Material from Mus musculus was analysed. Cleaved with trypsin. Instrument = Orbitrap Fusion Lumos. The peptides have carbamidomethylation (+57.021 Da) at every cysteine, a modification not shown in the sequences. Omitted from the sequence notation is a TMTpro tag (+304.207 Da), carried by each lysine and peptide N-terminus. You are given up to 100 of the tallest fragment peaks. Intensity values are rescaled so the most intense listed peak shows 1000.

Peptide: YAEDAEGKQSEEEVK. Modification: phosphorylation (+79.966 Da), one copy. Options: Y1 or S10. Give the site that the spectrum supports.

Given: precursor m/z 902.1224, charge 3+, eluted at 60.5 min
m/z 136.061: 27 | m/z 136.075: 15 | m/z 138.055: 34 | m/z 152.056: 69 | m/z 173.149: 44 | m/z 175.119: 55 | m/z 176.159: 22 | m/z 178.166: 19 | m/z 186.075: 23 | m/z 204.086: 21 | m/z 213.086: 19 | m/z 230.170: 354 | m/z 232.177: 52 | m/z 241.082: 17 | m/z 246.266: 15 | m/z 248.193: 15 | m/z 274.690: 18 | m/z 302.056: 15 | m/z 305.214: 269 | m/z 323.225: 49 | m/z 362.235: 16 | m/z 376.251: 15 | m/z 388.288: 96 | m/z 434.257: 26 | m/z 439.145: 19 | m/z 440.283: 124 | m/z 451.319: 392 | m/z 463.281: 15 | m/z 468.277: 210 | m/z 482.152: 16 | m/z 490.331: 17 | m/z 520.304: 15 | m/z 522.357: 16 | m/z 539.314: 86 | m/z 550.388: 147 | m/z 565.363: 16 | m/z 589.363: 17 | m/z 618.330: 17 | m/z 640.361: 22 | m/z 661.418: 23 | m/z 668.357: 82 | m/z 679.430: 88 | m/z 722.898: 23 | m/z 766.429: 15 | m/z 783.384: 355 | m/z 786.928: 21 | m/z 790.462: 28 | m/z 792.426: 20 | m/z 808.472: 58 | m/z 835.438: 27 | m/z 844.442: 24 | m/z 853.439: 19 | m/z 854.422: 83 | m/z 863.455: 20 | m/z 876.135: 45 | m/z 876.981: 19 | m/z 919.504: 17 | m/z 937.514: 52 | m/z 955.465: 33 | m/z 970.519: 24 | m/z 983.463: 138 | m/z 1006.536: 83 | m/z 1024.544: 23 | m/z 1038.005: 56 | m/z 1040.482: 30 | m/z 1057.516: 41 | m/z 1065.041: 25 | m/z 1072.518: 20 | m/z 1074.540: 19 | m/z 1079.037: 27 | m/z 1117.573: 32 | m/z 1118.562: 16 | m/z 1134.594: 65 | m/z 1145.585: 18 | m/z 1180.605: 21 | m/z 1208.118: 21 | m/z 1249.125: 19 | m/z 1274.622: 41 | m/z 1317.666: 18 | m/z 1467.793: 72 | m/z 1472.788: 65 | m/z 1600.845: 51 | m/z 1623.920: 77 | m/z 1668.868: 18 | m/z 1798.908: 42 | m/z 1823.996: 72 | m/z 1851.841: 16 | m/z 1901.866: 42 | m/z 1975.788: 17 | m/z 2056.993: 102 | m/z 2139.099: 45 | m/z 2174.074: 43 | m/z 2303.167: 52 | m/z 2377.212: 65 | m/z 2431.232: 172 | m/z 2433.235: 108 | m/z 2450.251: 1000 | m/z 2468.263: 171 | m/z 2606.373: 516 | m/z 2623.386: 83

Evidence: b1 at 468.277, b4 at 783.384 and b6 at 983.463. Fits S10. Does not fit Y1. The site is S10: YAEDAEGKQS(+79.97)EEEVK.

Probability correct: 99%
Peak annotations: 451.319 -> y1, 550.388 -> y2, 679.430 -> y3, 808.472 -> y4, 937.514 -> y5, 468.277 -> b1, 539.314 -> b2, 668.357 -> b3, 783.384 -> b4, 854.422 -> b5, 983.463 -> b6, 1040.482 -> b7, 1472.788 -> b8, 1600.845 -> b9, 661.418 -> y3-18, 790.462 -> y4-18, 919.504 -> y5-18, 1006.536 -> y6-98, 1134.594 -> y7-98, 1623.920 -> y9-98, 876.981 -> y10-98(2+), 1823.996 -> y11-98, 2139.099 -> y14-98, 835.438 -> b10-98(2+), 1798.908 -> b11-98, 2056.993 -> b13-98, 440.283 -> a1, 640.361 -> a3, 955.465 -> a6, 136.075 -> imm(Y), 305.214 -> whole tag